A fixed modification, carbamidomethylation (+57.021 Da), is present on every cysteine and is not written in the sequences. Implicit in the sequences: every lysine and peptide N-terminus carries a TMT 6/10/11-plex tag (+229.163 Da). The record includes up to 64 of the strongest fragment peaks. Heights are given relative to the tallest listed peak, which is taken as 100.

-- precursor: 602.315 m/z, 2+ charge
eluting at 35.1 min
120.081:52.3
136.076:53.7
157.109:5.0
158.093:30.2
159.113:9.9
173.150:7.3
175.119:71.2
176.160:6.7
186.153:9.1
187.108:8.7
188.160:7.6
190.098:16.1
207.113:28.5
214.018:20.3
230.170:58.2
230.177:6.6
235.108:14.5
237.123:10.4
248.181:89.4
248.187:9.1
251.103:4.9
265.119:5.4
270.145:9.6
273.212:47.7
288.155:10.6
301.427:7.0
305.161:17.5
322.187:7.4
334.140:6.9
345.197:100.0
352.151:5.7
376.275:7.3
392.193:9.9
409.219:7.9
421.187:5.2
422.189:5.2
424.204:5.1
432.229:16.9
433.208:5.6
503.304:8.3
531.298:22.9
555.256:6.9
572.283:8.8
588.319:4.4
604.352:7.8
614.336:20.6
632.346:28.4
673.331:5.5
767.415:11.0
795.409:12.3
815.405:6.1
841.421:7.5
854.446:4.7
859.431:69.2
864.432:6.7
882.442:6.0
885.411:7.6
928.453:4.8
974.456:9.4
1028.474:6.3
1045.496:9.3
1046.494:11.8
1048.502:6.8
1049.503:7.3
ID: N(+0.98)SVTYSFR
Assignment confidence: 0.99
Other contenders: none close
PTMs: deamidation on N1 | Monoisotopic mass: 1202.6134 Da | Bonds covered: 7 of 7 | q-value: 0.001 | Source protein: IQ motif and SEC7 domain-containing protein 1 (Iqsec1, Q8R0S2) | Observed mass: 1202.615 Da | Residues whose order the peaks leave open: none
Peak annotations:
  175.119 y(1)
  322.187 y(2)
  409.219 y(3)
  572.283 y(4)
  673.331 y(5)
  859.431 y(7)
  345.197 b(1)
  432.229 b(2)
  531.298 b(3)
  632.346 b(4)
  795.409 b(5)
  882.442 b(6)
  157.109 y(1)-H2O
  158.093 y(1)-NH3
  305.161 y(2)-NH3
  392.193 y(3)-NH3
  555.256 y(4)-NH3
  841.421 y(7)-H2O
  614.336 b(4)-H2O
  864.432 b(6)-H2O
  503.304 a(3)
  604.352 a(4)
  767.415 a(5)
  854.446 a(6)
  159.113 internal-SV-CO
  187.108 internal-SV
  207.113 internal-SF-CO
  235.108 internal-SF
  237.123 internal-TY-CO
  251.103 internal-YS
  265.119 internal-TY
  270.145 internal-SVT-H2O
  288.155 internal-SVT
  334.140 internal-TYS-H2O
  352.151 internal-TYS
  120.081 immonium F
  136.076 immonium Y
  230.170 tag ion

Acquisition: Origin (species): Mus musculus. Experimental condition: run type: fraction series; material: hippocampus; time: 12 months of age; extract: RIPA-insoluble fraction (8 M urea, 2% SDS); tmt mix: wild type and N40K transgenic; fraction: 36. Digestion enzyme: trypsin. Which instrument and fragmentation? Q Exactive HF and HCD.